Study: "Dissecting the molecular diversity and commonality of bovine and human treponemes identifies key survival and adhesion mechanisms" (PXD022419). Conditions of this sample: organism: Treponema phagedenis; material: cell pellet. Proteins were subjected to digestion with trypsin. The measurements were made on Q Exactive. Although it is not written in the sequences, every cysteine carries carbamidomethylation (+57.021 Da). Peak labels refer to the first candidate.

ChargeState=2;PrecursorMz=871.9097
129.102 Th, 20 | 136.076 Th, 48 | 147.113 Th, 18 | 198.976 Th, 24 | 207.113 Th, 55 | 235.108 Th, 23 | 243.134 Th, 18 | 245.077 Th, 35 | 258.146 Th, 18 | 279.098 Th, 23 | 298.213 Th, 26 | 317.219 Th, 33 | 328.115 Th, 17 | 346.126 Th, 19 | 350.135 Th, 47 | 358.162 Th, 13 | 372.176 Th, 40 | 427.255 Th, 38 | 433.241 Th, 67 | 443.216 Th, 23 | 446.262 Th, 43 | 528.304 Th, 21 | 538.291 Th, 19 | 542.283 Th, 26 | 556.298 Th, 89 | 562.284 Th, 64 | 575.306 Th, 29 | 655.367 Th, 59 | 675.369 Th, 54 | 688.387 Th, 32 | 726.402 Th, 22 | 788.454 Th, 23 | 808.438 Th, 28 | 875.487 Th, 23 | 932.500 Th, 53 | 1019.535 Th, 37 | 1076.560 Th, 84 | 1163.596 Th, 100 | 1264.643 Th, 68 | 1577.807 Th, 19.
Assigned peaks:
mz,ion
147.113,y1+ +K
433.241,y4+ +SAQ
562.284,y5+ +E
675.369,y6+ +I
788.454,y7+ +I
875.487,y8+ +S
932.500,y9+ +G
1019.535,y10+ +S
1076.560,y11+ +G
1163.596,y12+ +S
1264.643,y13+ +T
235.108,b2+ +AY
350.135,b3+ +D
129.102,y1-H2O+
258.146,y2-NH3+
207.113,a2+
243.134,internal IE
245.077,internal DE
279.098,internal YD
328.115,internal DET-H2O
346.126,internal DET
136.076,Imm-Y
Top hit: AYDETSGSGSIIESAQK
ID confidence: very strong, 99%
Modifications: none
Bond coverage: 13 of 16
From protein: Replicative DNA helicase (dnaB, A0A0B7GQM9)
Residues the ladder does not order: A1-Y2, S14-Q16